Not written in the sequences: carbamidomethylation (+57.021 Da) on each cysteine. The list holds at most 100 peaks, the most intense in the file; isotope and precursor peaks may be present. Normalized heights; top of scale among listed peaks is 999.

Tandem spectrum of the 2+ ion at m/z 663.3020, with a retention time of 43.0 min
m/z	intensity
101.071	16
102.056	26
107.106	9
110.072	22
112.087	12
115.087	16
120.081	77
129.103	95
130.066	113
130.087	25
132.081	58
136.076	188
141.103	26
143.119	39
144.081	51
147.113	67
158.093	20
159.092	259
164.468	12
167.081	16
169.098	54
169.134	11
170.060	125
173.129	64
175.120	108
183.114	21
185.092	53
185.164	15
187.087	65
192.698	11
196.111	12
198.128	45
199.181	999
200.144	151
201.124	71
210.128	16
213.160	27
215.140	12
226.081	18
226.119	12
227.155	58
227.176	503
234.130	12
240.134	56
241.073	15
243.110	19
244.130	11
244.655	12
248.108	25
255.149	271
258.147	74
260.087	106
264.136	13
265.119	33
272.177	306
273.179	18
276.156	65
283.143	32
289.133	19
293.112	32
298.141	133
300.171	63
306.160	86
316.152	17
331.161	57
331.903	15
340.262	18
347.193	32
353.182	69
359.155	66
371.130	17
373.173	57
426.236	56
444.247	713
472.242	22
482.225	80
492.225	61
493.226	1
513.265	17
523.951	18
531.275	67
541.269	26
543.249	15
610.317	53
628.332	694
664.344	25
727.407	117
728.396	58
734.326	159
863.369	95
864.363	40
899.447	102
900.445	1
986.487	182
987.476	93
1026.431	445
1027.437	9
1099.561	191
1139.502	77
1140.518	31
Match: WLYENQGEMR [0.99]
PTMs: none | Elemental formula: C58H84N16O18S | Theoretical neutral mass: 1324.5870 Da | Share of listed intensity explained: 22% | Backbone bonds with an ion: 6 of 9 | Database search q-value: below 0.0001 | Measured neutral mass: 1324.589 Da
Assigned peaks: 1026.431 y8, 272.177 a2, 159.092 imm W, 136.076 imm Y, 734.326 y6, 175.120 y1, 863.369 y7, 306.160 y2, 359.155 y6-NH3²⁺, 300.171 b2, 492.225 y4, 102.056 imm E, 158.093 y1-NH3, 289.133 y2-NH3, 273.179 a2 iso1, 101.071 imm Q, 112.087 imm R-NH3, 1027.437 y8 iso1, 493.226 y4 iso1
Probably co-isolated: IILSGDVPSPAEK/2 at m/z 663.37, with 147.113 y1, 227.176 b2, 276.156 y2, 340.262 b3, 347.193 y3, 444.247 y4, 531.275 y5, 628.332 y6, 899.447 y9, 986.487 y10, 1099.561 y11

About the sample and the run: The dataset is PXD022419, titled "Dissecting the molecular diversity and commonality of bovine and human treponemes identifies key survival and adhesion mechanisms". Experimental condition: material: cell pellet. For digestion, trypsin was used. Spectra from Q Exactive.